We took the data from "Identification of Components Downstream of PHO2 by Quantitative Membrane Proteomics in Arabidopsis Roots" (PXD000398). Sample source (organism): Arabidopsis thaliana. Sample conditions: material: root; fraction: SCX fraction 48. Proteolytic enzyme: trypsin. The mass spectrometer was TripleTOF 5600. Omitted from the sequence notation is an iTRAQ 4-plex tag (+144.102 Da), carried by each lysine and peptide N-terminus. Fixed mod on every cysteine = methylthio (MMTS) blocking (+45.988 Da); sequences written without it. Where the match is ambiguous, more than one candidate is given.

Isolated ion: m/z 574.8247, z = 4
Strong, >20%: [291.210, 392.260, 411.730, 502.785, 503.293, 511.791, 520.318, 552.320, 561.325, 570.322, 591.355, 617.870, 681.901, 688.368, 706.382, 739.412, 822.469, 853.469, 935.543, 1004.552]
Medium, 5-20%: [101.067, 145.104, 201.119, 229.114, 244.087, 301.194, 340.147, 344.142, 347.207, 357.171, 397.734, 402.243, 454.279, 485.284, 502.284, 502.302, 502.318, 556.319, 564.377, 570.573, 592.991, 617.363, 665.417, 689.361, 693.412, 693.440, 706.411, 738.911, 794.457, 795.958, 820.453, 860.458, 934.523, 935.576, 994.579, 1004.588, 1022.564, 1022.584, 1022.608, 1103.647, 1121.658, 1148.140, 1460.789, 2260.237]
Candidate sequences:
- FKEELSVLQDLDAQTK [0.99]
PTMs: only the fixed ones
Elemental formula: C94[13C]9H170N23[15N]3O32
Calculated mass: 2295.2687 Da
Explained intensity: 76%
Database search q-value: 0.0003
Order taken from the database: F1-K2
Peaks accounted for:
291.210  y1
344.142  int DLD
347.207  b3^2+
392.260  y2
411.730  b4^2+
502.318  y3-H2O
502.785  b6-H2O^2+
503.293  y3-NH3
511.791  b6^2+
520.318  y3
552.320  b7-H2O^2+
561.325  b7^2+
564.377  b2
570.322  precursor-H2O^4+
570.573  precursor-NH3^4+
591.355  y4
617.870  b8^2+
665.417  a3
681.901  b9^2+
688.368  y5-H2O
689.361  y5-NH3
693.412  b3
706.382  y5
739.412  b10^2+
795.958  b11^2+
822.469  b4
853.469  b12^2+
935.543  b5
994.579  a6
1004.552  b6-H2O
1022.584  b6
1103.647  b7-H2O
1121.658  b7
1460.789  b10-NH3